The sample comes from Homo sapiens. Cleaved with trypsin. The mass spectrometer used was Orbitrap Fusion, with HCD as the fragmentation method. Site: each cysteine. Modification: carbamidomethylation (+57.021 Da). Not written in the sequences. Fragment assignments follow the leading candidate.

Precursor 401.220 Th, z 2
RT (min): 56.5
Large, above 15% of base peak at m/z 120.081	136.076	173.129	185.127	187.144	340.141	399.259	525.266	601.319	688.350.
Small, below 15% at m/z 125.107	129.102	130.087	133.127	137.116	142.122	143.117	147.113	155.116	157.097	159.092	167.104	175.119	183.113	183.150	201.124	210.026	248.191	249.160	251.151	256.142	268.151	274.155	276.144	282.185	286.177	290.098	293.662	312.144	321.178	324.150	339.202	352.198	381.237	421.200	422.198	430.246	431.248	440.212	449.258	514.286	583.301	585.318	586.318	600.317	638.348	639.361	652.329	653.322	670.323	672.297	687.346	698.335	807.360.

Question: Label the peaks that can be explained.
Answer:
* 688.350 = y6
* 601.319 = y5
* 399.259 = y3
* 185.127 = y1
* 173.129 = a2
* 514.286 = y4
* 201.124 = b2
* 290.098 = internal SSD
* 286.177 = y2
* 183.113 = b2-18

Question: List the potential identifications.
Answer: LSSDLTR(+10.01)
Chance of being right: 0.99